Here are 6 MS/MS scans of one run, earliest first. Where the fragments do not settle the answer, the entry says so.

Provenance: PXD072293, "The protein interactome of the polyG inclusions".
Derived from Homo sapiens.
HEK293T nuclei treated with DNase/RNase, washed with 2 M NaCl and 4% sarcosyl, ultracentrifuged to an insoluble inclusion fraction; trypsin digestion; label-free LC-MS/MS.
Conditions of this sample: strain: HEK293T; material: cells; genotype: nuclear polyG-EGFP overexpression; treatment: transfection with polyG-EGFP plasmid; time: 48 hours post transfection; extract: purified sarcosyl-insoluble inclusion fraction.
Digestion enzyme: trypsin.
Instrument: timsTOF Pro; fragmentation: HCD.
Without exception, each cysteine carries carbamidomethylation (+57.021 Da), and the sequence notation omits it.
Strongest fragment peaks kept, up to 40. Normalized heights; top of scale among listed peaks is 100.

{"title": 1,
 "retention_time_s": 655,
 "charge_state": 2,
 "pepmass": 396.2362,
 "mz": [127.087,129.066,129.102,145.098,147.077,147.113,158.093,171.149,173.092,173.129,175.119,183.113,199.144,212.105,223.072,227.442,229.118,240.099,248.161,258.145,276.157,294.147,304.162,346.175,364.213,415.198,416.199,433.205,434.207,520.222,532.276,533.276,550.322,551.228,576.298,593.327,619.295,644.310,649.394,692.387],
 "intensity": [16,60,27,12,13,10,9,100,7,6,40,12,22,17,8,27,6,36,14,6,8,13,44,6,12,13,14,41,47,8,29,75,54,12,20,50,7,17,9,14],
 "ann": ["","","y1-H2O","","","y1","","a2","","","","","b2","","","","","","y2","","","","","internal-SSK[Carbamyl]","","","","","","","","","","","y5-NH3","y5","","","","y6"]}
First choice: VVSSK[Carbamyl]TK [probable]
Modifications: carbamylation on K5 | Theoretical neutral mass: 790.4549 Da | Intensity explained: 28%

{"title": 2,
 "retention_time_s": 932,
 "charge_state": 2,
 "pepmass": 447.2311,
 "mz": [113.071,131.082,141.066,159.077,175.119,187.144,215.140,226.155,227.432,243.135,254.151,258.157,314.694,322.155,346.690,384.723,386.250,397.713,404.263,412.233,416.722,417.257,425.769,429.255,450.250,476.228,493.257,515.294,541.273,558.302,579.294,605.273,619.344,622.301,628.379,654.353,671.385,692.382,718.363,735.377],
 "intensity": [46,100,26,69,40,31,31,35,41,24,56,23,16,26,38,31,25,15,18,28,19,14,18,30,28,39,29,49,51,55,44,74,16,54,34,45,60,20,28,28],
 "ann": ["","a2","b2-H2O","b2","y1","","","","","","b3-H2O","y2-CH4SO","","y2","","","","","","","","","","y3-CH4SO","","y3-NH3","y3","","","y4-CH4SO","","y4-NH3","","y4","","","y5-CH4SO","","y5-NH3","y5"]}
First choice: GTLEK[Carbamyl]M[Oxidation]R [probable]
Modifications: carbamylation on K5 and oxidation on M6 | Theoretical neutral mass: 892.4437 Da | Intensity explained: 51%

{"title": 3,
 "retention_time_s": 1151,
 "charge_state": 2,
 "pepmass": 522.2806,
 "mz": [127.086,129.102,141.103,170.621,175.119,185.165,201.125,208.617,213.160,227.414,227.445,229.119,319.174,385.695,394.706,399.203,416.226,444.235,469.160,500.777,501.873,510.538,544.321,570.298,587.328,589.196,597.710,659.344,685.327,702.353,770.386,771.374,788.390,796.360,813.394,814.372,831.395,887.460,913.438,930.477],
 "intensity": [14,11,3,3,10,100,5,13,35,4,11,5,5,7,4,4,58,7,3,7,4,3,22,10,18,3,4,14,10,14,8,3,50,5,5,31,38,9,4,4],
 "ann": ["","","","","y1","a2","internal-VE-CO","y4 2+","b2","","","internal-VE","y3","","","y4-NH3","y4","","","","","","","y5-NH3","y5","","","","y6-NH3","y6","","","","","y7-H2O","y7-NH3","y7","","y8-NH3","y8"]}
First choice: LVEDK[Carbamyl]PGSR [probable]
Modifications: carbamylation on K5 | Theoretical neutral mass: 1042.5407 Da | Intensity explained: 65%

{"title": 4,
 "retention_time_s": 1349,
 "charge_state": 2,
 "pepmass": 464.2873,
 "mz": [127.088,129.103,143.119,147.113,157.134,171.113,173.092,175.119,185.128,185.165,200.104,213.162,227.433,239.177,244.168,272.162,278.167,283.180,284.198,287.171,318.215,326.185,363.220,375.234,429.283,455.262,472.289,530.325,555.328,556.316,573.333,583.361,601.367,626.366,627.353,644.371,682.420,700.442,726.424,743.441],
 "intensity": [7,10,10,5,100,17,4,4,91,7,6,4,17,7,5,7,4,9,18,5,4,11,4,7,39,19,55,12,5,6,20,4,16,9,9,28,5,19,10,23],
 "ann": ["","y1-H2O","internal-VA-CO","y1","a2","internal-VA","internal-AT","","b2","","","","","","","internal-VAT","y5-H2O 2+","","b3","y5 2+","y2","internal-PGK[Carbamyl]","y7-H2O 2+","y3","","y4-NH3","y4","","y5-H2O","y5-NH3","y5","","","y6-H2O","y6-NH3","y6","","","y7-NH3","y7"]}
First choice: ALVATPGK[Carbamyl]K [probable]
Modifications: carbamylation on K8 | Theoretical neutral mass: 926.5549 Da | Intensity explained: 75%

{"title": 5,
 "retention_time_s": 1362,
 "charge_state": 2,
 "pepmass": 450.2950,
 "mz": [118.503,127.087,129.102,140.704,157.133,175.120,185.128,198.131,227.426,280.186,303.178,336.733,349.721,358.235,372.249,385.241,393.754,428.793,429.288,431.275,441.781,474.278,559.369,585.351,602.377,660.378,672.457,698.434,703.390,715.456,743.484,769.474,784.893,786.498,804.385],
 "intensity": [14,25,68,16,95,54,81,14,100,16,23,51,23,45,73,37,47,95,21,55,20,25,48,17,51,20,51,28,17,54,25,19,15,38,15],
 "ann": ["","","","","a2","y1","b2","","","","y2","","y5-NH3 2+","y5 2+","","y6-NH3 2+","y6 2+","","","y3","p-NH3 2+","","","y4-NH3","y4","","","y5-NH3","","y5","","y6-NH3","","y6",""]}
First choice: IALK[Carbamyl]KQR [favoured] / IALKK[Carbamyl]QR [outside chance]
The doubt is over which residue is modified.

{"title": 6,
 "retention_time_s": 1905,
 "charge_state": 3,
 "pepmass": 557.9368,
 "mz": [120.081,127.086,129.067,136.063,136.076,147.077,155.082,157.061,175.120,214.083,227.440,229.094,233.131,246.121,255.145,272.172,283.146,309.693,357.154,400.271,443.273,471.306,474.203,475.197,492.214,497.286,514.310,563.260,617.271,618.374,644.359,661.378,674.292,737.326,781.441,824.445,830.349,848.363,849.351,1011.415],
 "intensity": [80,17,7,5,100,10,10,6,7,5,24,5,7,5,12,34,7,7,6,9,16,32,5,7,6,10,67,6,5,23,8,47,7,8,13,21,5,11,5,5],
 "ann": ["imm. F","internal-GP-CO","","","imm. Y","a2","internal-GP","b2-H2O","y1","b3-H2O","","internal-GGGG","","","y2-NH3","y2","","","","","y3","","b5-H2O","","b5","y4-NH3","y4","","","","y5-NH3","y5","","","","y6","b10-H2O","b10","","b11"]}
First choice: SSGPYGGGGQYFAK[Carbamyl]PR [uncertain]